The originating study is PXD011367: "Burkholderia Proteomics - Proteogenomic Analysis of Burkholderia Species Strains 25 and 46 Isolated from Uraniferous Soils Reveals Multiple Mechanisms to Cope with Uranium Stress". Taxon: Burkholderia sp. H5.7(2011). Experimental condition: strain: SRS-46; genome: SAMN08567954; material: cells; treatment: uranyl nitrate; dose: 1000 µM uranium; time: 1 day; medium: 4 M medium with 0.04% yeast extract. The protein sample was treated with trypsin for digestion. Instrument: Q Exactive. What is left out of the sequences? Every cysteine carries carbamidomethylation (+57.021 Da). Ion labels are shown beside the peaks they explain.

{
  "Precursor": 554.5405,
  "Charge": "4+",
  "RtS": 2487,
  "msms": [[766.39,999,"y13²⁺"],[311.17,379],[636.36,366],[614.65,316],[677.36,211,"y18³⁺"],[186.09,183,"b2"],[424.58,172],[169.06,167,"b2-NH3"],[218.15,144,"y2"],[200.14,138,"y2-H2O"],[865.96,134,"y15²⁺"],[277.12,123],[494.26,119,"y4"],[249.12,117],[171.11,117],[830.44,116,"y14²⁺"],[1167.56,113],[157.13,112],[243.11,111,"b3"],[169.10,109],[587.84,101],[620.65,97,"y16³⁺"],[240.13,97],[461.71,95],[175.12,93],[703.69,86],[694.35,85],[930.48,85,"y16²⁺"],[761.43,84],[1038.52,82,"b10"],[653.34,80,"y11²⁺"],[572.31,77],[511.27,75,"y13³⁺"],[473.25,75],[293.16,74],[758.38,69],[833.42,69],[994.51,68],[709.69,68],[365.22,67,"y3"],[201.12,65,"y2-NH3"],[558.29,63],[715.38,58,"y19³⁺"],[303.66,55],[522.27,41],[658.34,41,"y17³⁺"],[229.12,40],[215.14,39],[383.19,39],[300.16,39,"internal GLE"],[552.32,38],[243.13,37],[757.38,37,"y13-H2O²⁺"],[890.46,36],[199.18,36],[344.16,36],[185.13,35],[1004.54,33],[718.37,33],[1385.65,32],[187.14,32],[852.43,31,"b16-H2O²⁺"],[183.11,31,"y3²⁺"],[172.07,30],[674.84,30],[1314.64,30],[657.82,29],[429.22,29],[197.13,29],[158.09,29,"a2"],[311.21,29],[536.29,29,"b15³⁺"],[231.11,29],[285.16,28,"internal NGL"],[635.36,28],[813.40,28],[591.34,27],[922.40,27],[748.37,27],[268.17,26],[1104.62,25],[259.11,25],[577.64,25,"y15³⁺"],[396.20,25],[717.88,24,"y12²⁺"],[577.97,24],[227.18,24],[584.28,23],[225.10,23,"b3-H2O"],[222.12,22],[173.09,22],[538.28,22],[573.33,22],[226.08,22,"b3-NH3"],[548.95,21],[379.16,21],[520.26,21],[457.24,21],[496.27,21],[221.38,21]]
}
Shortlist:
1. ANGLEAKPEQIRAEVDEFAK - very high
Molecular formula: C96H155N27O33; Theoretical neutral mass: 2214.1281 Da; Matched intensity: 42%; Observed mass: 2214.133 Da; Residues the ladder does not order: I11-V15, A19-K20